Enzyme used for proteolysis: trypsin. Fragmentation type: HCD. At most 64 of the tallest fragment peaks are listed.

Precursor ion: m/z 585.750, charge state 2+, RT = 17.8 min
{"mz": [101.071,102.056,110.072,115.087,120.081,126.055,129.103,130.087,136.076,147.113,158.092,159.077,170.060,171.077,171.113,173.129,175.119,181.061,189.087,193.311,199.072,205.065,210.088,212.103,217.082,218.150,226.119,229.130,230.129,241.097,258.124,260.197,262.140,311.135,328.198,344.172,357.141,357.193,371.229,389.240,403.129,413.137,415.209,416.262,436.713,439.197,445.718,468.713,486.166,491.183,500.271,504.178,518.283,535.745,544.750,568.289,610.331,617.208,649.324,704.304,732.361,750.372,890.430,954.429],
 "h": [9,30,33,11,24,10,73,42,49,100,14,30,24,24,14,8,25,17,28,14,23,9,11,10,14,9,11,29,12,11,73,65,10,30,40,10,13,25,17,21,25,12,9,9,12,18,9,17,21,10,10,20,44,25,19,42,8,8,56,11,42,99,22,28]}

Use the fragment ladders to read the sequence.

A neutral mass of 1169.485 Da follows from the precursor at m/z 585.750 with charge 2+.

In the y series, reading runs from the C-terminus and begins at water plus a proton (19.018):
y1 147.113: +128.095 = K
y2 260.197: +113.084 = L/I
y3 389.240: +129.043 = E
y4 518.283: +129.043 = E
y5 649.324: +131.041 = M
y6 750.372: +101.048 = T
y8 954.429: +204.057 = a gap that could be G + M(+15.99)
The last y ion falls 216.06 short of MH+, which corresponds to a gap that could be D + T, or E + S

These singly charged ions give only part of the sequence: [216.06][204.057]TMEELK. I and L are not distinguished.

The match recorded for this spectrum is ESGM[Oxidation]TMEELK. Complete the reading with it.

216.06 Da is ES, whose residues add up to 216.075.
204.057 Da is GM[Oxidation], whose residues add up to 204.057.
Total: 1169.494 Da calculated, 1169.485 Da from the precursor.

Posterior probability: 0.90
Identified fragments: 147.11: y1, 260.20: y2, 389.24: y3, 518.28: y4, 649.32: y5, 750.37: y6, 954.43: y8, 217.08: b2, 129.10: y1-H2O, 130.09: y1-NH3, 371.23: y3-H2O, 500.27: y4-H2O, 732.36: y6-H2O, 890.43: y8-CH4SO, 468.71: y8-H2O++, 199.07: b2-H2O, 357.14: b4-CH4SO, 403.13: b4-H2O, 504.18: b5-H2O, 102.06: a1, 189.09: a2, 205.07: internal GM[Oxidation], 491.18: internal TMEE